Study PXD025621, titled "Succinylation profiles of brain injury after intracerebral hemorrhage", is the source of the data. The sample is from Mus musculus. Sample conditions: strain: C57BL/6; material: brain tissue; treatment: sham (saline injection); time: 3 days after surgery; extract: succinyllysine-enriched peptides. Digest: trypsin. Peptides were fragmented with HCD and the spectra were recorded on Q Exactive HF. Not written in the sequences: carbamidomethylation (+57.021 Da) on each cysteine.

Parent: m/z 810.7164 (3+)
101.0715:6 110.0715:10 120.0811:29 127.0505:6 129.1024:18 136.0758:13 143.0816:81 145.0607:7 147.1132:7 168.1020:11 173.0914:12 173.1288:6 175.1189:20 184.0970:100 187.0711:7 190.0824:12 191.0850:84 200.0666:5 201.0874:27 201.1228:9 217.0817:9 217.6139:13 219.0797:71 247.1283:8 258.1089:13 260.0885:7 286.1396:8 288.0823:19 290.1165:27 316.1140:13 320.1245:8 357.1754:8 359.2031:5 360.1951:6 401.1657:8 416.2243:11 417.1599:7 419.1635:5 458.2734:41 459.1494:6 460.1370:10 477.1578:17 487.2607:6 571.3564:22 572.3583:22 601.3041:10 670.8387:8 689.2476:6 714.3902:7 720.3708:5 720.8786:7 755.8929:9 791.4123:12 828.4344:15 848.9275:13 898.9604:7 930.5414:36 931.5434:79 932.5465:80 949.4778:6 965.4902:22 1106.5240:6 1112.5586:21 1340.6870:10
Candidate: SMAEDTVDAAVK[Succinyl]FHNLNAGPSR
ID confidence: very strong
Calculated mass: 2429.1281 Da; Precursor error: -0.3 ppm; Matched intensity: 38%; Backbone bonds with an ion: 17 of 21; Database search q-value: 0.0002; Protein: Glycerol-3-phosphate dehydrogenase, mitochondrial (Gpd2, Q64521); Location: 442-463; Organism: Mus musculus; Residues the ladder does not order: S1-M2, D5-V7, P20-S21
Identified fragments: imm. H at 110.0715, imm. F at 120.0811, y1+ at 175.1189, a2+ at 191.0850, b2+ at 219.0797, internal DAA at 258.1089, internal VDA at 286.1396, b3+ at 290.1165, internal AED at 316.1140, internal VDAA at 357.1754, y3+ at 359.2031, y4+ at 416.2243, internal AEDT at 417.1599, b4+ at 419.1635, y5+ at 487.2607, y6+ at 601.3041, y11++ at 670.8387, y7+ at 714.3902, y12++ at 720.3708, y12++ isotope at 720.8786, y13++ at 755.8929, y14++ at 791.4123, y8+ at 828.4344, y15++ at 848.9275, y9+ at 965.4902, y20++ at 1106.5240, y10+ at 1112.5586